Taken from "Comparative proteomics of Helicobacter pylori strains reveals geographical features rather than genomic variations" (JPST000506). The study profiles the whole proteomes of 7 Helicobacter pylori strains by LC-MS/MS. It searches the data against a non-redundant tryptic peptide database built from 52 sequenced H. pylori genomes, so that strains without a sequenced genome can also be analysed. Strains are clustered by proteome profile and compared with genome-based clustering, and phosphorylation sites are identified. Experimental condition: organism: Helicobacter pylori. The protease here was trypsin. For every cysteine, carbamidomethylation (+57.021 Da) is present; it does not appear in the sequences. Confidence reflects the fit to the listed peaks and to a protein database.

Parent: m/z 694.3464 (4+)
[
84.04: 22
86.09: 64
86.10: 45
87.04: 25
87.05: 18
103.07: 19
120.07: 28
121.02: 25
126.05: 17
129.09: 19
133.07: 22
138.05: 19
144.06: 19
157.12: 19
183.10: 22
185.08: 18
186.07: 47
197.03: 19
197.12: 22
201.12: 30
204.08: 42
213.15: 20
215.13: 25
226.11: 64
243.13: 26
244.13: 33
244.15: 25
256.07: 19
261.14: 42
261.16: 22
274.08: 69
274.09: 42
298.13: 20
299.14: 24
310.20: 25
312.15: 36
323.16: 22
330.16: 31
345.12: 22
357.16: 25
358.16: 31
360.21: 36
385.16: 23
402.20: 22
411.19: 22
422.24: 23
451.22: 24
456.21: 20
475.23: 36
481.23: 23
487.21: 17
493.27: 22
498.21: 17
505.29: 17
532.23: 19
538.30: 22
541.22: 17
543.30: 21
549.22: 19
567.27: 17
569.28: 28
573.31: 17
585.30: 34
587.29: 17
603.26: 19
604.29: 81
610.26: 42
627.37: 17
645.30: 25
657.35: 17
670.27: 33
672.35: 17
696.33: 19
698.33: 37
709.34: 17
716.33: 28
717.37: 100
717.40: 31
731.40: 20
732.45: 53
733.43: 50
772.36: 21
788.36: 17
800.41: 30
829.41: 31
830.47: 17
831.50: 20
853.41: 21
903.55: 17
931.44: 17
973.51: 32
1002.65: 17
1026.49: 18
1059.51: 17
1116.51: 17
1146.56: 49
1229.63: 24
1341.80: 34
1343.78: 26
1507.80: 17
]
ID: IASDSLEISQEIDKVSNDILEDVNK - 90%
Modified residues: none; Elemental formula: C117H196N30O47; Theoretical neutral mass: 2773.3869 Da; Error: -11.0 ppm; Explained intensity: 18%; Neutral mass: 2773.356 Da; Order not fixed by the main ion series: I1-E7, I8-V15, S16-D18, E21-V23, N24-K25
Peak assignments: 84.04 imm E-H2O, 86.10 imm L/I, 244.13 y2-NH3, 261.16 y2, 456.21 b5-H2O, 569.28 b6-H2O, 604.29 y5, 698.33 b7-H2O, 716.33 b7, 717.37 y6, 830.47 y7, 1146.56 y10